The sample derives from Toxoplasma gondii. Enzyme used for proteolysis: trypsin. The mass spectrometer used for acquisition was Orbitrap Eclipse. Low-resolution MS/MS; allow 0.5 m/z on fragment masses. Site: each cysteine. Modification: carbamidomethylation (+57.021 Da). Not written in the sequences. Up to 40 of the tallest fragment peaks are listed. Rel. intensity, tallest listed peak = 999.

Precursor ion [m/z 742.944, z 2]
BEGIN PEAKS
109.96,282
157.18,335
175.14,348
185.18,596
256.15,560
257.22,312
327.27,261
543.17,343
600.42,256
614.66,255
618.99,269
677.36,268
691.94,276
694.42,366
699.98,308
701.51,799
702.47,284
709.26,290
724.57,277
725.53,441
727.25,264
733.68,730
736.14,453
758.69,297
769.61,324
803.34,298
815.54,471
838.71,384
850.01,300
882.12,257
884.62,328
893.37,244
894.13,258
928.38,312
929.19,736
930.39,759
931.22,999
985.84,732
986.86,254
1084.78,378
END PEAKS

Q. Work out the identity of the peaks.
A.
ion	m/z
y1 +R	175.14
y7	758.69
y8 +G	815.54
y9 +I	928.38
y10 +G	985.84
y11 +V	1084.78
y11^2+	543.17
y1-H2O	157.18
p-H2O^2+	733.68
y10 isotope	986.86

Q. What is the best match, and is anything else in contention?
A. TLSVVGIGSSKPLAR [99%]

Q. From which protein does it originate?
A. AAA family protein (TGME49_211690, S8GHS9), residues 548 to 562.

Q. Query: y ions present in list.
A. y1, y7, y8, y9, y10 and y11.